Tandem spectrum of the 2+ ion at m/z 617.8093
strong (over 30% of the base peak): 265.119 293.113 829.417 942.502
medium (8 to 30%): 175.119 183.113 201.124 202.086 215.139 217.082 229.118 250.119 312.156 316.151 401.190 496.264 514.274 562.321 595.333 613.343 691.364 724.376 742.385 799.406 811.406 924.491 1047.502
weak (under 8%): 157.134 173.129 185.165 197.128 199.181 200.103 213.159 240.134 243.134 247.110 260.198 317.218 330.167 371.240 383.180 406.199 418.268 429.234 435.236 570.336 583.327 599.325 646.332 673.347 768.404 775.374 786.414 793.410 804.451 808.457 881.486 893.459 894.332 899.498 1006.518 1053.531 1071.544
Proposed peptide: IDSDLEGSTGLK, secure, 99%
Formula: C51H87N13O22; Calculated mass: 1233.6089 Da; Precursor error: -3.9 ppm; Explained intensity: 16%; Bonds covered: 8 of 11; Neutral mass: 1233.604 Da; Peptide ends: one end was not made by the enzyme; Stretches of unproven order: I1-D2, G7-S8, L11-K12
Fragment assignments: 260.198 = y2 | 317.218 = y3 | 418.268 = y4 | 562.321 = y6 | 691.364 = y7 | 804.451 = y8 | 1006.518 = y10 | 229.118 = b2 | 316.151 = b3 | 673.347 = y7-H2O | 201.124 = a2

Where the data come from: The proteins had been digested by trypsin. Acquired on Q Exactive.